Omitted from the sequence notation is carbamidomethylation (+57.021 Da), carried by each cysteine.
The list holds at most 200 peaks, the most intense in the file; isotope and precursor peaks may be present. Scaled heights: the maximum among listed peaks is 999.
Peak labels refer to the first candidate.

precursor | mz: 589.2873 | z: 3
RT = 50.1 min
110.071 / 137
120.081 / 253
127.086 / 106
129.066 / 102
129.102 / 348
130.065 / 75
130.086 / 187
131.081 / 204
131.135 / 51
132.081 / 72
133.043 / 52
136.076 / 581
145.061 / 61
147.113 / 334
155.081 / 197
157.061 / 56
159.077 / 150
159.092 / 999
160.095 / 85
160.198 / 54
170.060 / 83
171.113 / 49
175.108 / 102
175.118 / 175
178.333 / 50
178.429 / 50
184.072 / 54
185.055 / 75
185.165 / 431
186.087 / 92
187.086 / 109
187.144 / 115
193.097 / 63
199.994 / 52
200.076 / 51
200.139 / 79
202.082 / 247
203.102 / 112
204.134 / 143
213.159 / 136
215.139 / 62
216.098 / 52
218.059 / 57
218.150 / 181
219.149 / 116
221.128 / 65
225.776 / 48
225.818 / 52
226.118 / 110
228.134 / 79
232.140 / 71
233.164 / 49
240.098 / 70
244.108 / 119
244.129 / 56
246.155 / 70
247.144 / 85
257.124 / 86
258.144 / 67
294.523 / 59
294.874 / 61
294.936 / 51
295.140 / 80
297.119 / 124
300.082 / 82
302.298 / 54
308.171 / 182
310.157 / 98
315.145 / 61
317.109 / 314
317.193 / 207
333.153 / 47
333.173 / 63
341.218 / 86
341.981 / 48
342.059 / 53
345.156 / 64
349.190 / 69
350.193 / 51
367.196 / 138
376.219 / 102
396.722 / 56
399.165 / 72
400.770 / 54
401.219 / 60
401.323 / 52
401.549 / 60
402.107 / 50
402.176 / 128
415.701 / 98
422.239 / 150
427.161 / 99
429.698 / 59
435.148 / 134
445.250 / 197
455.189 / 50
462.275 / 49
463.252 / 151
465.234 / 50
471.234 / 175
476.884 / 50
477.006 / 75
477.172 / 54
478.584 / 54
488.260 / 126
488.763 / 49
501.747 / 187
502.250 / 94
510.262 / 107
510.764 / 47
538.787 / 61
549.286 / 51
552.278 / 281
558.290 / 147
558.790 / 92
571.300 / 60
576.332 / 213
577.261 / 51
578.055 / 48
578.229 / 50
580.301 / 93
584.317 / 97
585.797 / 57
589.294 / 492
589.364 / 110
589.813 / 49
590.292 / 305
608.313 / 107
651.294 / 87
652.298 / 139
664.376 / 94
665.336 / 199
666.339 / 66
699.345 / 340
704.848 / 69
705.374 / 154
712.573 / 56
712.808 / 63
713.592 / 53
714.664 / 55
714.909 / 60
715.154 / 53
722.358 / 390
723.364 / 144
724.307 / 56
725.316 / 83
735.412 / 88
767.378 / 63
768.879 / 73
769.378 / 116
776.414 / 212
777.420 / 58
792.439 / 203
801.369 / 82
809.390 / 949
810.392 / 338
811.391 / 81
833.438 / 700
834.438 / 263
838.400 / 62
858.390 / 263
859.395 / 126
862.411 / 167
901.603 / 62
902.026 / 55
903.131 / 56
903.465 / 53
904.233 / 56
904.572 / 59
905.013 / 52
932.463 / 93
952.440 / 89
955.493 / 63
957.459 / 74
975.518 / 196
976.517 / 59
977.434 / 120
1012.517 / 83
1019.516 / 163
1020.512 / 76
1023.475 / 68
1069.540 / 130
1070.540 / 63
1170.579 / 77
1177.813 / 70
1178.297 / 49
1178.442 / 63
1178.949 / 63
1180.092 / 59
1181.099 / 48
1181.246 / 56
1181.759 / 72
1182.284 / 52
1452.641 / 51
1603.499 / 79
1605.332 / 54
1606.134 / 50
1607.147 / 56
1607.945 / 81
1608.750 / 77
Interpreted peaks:
| m/z | ion |
|---|---|
| 175.118 | y1 +R |
| 246.155 | y2 +A |
| 317.193 | y3 +A |
| 445.250 | y4 +Q |
| 608.313 | y5 +Y |
| 665.336 | y6 +G |
| 333.173 | y6^2 |
| 722.358 | y7 +G |
| 809.390 | y8 +S |
| 171.113 | b2 +GI |
| 308.171 | b3 +H |
| 471.234 | b4 +Y |
| 584.317 | b5 +I |
| 801.369 | b7 +GC |
| 858.390 | b8 +G |
| 429.698 | b8^2 |
| 957.459 | b9 +V |
| 652.298 | b13-H2O^2 |
| 184.072 | internal SGG-H2O |
| 202.082 | internal SGG |
| 226.118 | internal GVS-H2O |
| 244.129 | internal GVS |
| 110.071 | immonium H |
| 133.043 | immonium C(cam) |
| 136.076 | immonium Y |
| 666.339 | y6 13C |
| 723.364 | y7 13C |
| 810.392 | y8 13C |
| 811.391 | y8 13C2 |
| 859.395 | b8 13C |
Top hit: GIHYIGCGVSGGYQAAR (confidence 99%)
Mass error: +2.0 ppm
Source protein: 6-phosphogluconate dehydrogenase, decarboxylating (A0A0F7SKV2)
Organism: Phaffia rhodozyma
Looks chimeric with: SAWGAELSTQK, 2+, precursor 589.30. Ions: y1 147.113, b2 159.077, b3 345.156, y3 376.219, b4 402.176, y4 463.252, y5 576.332, y6 705.374, y7 776.414, y8 833.438, y9 1019.516

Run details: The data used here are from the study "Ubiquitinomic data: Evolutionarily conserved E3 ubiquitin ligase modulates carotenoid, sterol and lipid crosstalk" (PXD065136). The sample analysed here came from Phaffia rhodozyma. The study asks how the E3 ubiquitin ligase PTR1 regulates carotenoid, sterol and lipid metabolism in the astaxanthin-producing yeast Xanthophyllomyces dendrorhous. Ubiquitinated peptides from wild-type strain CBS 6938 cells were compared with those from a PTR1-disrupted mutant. Sample details: strain: CBS 6938; material: cells; time: 12 h culture; extract: K-ε-GG ubiquitin remnant peptide enrichment. Proteins were digested with trypsin. These are HCD spectra acquired on Q Exactive HF-X.